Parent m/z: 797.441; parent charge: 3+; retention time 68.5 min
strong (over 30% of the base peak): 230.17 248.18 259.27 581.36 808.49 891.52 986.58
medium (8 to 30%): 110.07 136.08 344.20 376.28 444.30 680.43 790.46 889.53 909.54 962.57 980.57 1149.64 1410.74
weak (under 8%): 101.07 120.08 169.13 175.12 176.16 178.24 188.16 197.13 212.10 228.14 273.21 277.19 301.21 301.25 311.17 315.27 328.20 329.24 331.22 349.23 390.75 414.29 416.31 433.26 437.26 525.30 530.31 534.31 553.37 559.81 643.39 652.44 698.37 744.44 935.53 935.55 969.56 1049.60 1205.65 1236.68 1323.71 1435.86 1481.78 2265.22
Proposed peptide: [TMT6plex]-TLHVQTASSSYPVFIGQGIR
Estimated confidence: 99%
Not ruled out: n/a
Modifications: a TMT 6/10/11-plex tag on the N-terminus | Matched intensity: 67% | Bond coverage: 16 of 19 | Observed mass: 2389.301 Da | Order not fixed by the main ion series: G16-I19
Assigned peaks:
mz,ion
101.07,imm. Q
110.07,imm. H
120.08,imm. F
136.08,imm. Y
169.13,PV-CO internal
175.12,y1+
197.13,PV internal
228.14,VQ internal
230.17,cleaved tag
328.20,y3-NH3+
331.22,b1+
344.20,PVF internal
416.31,a2+
444.30,b2+
525.30,b8-H2O++
530.31,y5+
534.31,b8++
553.37,a3+
581.36,b3+
643.39,y6+
652.44,a4+
680.43,b4+
790.46,y7+
808.49,b5+
889.53,y8+
891.52,b6-H2O+
909.54,b6+
962.57,b7-H2O+
969.56,y9-NH3+
980.57,b7+
986.58,y9+
1049.60,b8-H2O+
1149.64,y10+
1236.68,y11+
1323.71,y12+
1410.74,y13+
1481.78,y14+

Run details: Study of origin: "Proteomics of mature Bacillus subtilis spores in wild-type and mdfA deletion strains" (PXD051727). The origin of the sample is Bacillus subtilis PY79. Recorded for this sample: strain: PY79; material: mature spores; extract: high pH reversed-phase peptide fraction; fraction: 7. Proteins were digested with trypsin. Mass spectrometer used: Orbitrap Fusion.